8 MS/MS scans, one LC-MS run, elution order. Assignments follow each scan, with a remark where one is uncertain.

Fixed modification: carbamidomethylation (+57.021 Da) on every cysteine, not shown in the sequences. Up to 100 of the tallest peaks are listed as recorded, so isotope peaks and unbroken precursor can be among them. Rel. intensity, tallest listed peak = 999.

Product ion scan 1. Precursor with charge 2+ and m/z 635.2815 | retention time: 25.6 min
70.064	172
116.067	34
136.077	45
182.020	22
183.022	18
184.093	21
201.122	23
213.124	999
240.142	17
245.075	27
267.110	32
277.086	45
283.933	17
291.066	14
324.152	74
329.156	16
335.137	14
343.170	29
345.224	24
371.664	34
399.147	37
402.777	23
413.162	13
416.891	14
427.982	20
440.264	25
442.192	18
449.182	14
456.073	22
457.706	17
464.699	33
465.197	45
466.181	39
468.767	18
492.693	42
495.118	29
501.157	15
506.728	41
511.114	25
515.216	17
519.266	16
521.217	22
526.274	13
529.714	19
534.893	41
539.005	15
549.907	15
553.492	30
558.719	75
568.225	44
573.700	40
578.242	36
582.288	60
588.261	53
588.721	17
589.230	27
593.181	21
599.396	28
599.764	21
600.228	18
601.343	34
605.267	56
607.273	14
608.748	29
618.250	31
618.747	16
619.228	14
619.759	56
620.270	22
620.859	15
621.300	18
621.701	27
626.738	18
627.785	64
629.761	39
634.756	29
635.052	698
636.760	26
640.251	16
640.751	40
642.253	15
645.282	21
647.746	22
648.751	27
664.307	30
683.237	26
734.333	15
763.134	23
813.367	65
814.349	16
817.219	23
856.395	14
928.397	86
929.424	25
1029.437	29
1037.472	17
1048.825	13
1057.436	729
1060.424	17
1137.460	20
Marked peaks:
213.124  y2+ +PP
329.156  b3+ +RGD
588.261  b5+ +VC
645.282  b6+ +G
371.664  b7++ +P
813.367  b8+ +A
928.397  b9+ +D
464.699  b9++
1057.436  b10+ +E
324.152  y3-H2O+
607.273  y6-H2O+
1137.460  b11-NH3+
1029.437  a10+
245.075  internal DE
70.064  imm(P)
Best hit: RGDVCGPADEPP - 99%
Monoisotopic mass: 1268.5456 Da
Mass error: +2.3 ppm
Precursor neutral mass: 1268.548 Da
Stretches of unproven order: R1-D3, V4-C5

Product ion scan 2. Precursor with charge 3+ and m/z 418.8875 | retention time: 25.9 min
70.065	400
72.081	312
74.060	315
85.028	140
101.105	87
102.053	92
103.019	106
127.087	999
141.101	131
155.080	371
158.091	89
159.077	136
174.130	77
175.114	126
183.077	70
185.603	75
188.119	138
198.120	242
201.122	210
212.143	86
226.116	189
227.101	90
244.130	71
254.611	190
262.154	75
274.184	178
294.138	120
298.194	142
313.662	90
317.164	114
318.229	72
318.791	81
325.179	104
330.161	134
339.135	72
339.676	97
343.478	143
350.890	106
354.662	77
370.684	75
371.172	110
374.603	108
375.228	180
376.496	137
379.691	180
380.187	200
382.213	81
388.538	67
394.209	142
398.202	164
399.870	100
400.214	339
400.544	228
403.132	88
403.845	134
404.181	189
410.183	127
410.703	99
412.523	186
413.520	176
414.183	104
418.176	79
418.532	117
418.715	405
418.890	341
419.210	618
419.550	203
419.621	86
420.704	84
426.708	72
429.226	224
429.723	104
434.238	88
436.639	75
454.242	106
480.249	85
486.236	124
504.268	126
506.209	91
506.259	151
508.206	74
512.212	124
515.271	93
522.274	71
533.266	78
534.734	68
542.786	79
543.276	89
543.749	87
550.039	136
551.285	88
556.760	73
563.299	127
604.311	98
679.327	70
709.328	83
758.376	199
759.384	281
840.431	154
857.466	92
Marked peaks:
175.114  y1+ +R
274.184  y2+ +V
375.228  y3+ +T
188.119  y3++
504.268  y4+ +E
758.376  y7+ +NT(-18.01)G
379.691  y7++
429.226  y8++ +V
515.271  y10++ +AT
155.080  b2+ +GP
226.116  b3+ +A
398.202  b5+ +AT
158.091  y1-NH3+
244.130  y4-NH3++
543.276  y5-H2O+
313.662  y6-H2O++
370.684  y7-H2O++
371.172  y7-NH3++
840.431  y8-NH3+
420.704  y8-NH3++
506.259  y10-H2O++
380.187  b5-H2O+
127.087  a2+
198.120  a3+
330.161  internal ETV
70.065  imm(P)
72.081  imm(V)
74.060  imm(T)
102.053  imm(E)
Best hit: GPAATVNT(-18.01)GETVR - 50%; else GPAATVNTGE(-18.01)TVR - 30%
The fragments leave the site open.
Precursor neutral mass: 1253.641 Da

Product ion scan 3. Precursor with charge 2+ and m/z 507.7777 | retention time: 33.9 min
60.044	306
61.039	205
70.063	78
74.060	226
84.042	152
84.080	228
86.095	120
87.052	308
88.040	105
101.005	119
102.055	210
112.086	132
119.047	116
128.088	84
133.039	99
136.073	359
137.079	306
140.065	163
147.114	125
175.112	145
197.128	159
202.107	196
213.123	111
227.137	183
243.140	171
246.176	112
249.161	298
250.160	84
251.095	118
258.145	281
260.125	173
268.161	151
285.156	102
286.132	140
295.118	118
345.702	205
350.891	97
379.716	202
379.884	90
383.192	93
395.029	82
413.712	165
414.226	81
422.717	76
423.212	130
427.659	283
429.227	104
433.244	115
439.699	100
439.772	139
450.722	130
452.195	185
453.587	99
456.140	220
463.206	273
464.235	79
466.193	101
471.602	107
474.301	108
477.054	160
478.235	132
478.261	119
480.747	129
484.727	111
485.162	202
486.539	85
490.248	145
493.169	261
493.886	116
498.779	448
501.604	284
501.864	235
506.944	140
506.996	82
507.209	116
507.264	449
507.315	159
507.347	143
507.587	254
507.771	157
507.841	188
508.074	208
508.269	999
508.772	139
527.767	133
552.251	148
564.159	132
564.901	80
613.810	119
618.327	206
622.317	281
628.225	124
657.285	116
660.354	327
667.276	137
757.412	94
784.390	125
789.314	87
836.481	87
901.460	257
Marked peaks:
147.114  y1+ +K
490.248  y4+ +DEV
660.354  y6+ +VA
757.412  y7+ +P
422.717  y8++ +S
901.460  y9+ +G
258.145  b3+ +IGS
413.712  y8-H2O++
622.317  b7-H2O+
498.779  prec-H2O++
60.044  imm(S)
70.063  imm(P)
84.080  imm(K-NH3)
86.095  imm(L/I)
88.040  imm(D)
102.055  imm(E)
Best hit: IGSPVADEVK - 98%
Monoisotopic mass: 1013.5393 Da
Mass error: +1.5 ppm
Precursor neutral mass: 1013.541 Da
Stretches of unproven order: V5-A6, D7-V9

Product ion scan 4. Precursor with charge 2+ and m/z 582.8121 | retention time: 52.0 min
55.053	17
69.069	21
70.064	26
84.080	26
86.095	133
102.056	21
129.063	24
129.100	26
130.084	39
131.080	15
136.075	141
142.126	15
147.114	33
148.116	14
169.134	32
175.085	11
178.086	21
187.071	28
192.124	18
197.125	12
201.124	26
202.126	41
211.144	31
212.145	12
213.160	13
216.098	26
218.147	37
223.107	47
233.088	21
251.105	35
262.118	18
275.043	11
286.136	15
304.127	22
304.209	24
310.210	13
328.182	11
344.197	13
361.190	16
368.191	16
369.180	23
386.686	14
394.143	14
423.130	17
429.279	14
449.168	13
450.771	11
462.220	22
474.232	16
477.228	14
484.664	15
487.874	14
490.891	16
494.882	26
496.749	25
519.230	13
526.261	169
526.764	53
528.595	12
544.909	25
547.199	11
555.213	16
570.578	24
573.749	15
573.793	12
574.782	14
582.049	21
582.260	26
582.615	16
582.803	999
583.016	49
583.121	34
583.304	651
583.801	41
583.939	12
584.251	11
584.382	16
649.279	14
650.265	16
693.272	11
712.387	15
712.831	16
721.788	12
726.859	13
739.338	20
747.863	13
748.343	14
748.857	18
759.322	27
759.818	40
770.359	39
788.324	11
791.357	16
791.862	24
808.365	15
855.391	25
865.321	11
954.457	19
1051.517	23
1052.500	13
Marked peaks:
147.114  y1+ +K
218.147  y2+ +A
855.391  y7+
954.457  y8+ +V
1051.517  y9+ +P
526.261  y9++
211.144  b2+ +IP
310.210  b3+ +V
129.100  y1-H2O+
130.084  y1-NH3+
201.124  y2-NH3+
573.793  prec-H2O++
582.803  prec++
344.197  internal PVF
70.064  imm(P)
84.080  imm(K-NH3)
86.095  imm(L/I)
526.764  y9++ isotope
583.304  prec++ isotope
583.801  prec++ 2nd isotope
Best hit: IPVFNPEQAK plus a sodium ion in place of a proton (+21.982 Da), site not determined - 90%
Precursor neutral mass: 1163.610 Da

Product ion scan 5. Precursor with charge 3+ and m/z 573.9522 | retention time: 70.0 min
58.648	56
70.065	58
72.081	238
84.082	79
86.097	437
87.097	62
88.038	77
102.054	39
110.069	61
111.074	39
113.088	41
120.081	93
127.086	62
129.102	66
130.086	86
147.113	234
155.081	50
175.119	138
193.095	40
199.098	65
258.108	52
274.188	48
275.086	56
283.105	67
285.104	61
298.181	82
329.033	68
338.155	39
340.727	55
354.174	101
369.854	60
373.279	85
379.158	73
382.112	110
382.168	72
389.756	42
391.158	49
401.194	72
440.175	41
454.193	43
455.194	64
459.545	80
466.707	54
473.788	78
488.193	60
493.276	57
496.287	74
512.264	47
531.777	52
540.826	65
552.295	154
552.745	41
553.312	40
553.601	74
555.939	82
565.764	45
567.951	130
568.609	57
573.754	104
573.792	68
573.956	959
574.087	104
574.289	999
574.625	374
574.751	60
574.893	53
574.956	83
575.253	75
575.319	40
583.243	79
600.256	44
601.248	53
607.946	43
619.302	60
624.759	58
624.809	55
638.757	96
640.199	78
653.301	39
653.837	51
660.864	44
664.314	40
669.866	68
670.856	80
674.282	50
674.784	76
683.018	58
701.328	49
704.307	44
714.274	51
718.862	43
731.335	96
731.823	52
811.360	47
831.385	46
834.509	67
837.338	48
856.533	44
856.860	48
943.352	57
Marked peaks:
175.119  y1+ +R
274.188  y2+ +V
552.295  y4+ +FM
531.777  y9++
624.809  y11++ +EG
600.256  b6+
811.360  b9+ +GPG
283.105  b3-H2O+
382.168  b4-H2O+
454.193  b5-NH3+
583.243  b6-NH3+
102.054  a1+
258.108  internal AEG
70.065  imm(P)
72.081  imm(V)
86.097  imm(L/I)
120.081  imm(F)
Best hit: EGNVAEGPGENIFMVR with an M+1 precursor - 70%
Precursor neutral mass: 1718.835 Da (M+1 peak)

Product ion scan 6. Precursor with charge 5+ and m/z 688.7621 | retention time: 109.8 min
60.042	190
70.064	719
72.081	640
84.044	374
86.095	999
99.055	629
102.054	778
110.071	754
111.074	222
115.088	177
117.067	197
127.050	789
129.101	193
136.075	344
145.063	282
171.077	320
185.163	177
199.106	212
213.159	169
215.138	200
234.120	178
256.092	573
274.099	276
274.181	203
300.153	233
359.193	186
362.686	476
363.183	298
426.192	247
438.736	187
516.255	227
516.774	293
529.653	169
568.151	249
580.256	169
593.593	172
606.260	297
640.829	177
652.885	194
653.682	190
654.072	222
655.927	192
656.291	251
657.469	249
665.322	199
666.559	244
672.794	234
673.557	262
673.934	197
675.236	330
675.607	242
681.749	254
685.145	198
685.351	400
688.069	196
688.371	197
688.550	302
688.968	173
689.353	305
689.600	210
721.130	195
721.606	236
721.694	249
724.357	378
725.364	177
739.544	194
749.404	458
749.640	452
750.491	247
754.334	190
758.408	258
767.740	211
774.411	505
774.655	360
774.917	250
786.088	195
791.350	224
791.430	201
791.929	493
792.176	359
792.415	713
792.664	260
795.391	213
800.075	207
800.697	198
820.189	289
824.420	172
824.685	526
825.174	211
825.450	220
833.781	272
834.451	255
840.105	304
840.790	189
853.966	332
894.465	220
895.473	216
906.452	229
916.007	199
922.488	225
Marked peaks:
724.357  y6+
362.686  y6++
795.391  y7+ +A
894.465  y8+ +V
516.255  y9++ +H
825.450  y15++
853.966  y16++ +G
922.488  y17++ +H
145.063  b2+ +GS
274.099  b3+ +E
438.736  y8-H2O++
127.050  b2-H2O+
256.092  b3-H2O+
426.192  b5-H2O+
117.067  a2+
300.153  internal EAV
70.064  imm(P)
72.081  imm(V)
84.044  imm(E-H2O)
86.095  imm(L/I)
102.054  imm(E)
110.071  imm(H)
725.364  y6+ isotope
895.473  y8+ isotope
Best hit: GSEAVLEHVLDIAEMHGAALHLLHVAPPEPER with an M+2 precursor - 90%
Monoisotopic mass: 3436.7562 Da
Precursor neutral mass: 3438.774 Da (M+2 peak)
Stretches of unproven order: G1-S2, A4-M15, A18-L23, P27-R32

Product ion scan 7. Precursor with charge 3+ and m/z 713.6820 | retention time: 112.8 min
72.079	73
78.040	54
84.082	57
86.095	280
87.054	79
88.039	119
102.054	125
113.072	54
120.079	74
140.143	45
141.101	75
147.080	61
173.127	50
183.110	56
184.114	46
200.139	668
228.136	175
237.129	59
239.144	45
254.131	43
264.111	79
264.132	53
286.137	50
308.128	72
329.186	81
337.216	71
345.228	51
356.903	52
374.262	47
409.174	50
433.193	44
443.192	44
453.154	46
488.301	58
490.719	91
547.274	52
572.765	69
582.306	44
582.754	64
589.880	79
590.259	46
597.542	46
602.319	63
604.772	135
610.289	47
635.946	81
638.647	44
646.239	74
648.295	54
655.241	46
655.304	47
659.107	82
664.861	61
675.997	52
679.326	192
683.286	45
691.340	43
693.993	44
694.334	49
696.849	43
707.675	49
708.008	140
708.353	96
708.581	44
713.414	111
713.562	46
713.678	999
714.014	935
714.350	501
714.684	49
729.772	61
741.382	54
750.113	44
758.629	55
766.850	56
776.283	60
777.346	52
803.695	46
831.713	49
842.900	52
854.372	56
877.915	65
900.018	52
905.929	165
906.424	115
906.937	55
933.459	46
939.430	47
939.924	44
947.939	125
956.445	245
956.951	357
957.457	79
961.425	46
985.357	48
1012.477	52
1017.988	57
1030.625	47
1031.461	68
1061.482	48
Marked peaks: none
Best hit: not identified
Precursor neutral mass: 2138.024 Da

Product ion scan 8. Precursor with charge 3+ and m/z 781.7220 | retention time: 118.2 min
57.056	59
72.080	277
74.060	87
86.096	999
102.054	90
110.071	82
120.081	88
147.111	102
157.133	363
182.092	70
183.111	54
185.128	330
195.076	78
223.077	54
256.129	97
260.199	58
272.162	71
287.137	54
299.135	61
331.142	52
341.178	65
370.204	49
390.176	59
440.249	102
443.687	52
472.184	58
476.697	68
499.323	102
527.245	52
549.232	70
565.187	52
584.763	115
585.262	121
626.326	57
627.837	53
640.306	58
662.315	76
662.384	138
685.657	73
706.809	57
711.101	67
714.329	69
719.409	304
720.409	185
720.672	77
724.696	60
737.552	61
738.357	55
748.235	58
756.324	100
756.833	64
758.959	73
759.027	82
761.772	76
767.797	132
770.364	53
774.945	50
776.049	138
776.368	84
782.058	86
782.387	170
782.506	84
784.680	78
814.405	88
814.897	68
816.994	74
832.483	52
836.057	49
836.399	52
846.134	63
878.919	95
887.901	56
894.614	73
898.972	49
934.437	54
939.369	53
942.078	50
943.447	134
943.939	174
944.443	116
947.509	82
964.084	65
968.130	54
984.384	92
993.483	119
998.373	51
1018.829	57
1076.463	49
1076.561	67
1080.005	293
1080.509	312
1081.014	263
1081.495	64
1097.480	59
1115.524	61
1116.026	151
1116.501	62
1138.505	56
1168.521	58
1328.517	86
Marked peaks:
147.111  y1+ +K
74.060  y1++
260.199  y2+ +I
499.323  y5+ +PAA
662.384  y6+ +Y
719.409  y7+ +G
832.483  y8+ +I
947.509  y9+ +D
1076.561  y10+ +E
814.405  y15++
878.919  y16++ +E
943.447  y17++ +E
1080.005  y20++ +SSV
1115.524  y21++ +A
185.128  b2+ +LA
272.162  b3+ +S
1097.480  b10+
1168.521  b11+ +A
934.437  y17-H2O++
341.178  b4-H2O+
440.249  b5-H2O+
157.133  a2+
776.049  prec-NH3+++
72.080  imm(V)
86.096  imm(L/I)
102.054  imm(E)
720.409  y7+ isotope
1080.509  y20++ isotope
1081.014  y20++ 2nd isotope
1116.026  y21++ isotope
Best hit: LASSVEEVMEAVEDIGYPAAIK and a sodium ion in place of a proton (+21.982 Da), position not fixed by the fragments - 90%
Precursor neutral mass: 2342.144 Da

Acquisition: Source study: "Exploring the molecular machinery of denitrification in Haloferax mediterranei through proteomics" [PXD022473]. The sample is from Haloferax mediterranei ATCC 33500. Sample conditions: strain: R-4 (ATCC 33500); material: membrane fraction (detergent micelles); genotype: wild type; treatment: anaerobic with 50 mM nitrate (denitrifying); time: 6 days anaerobic incubation; medium: 20% salt water with 0.5% yeast extract; extract: Triton X-100 solubilised membrane proteins; method: reversed-phase peptide LC, positive ESI QTOF, Auto MS/MS. The digest was prepared with trypsin. For these spectra the fragmentation method was CID.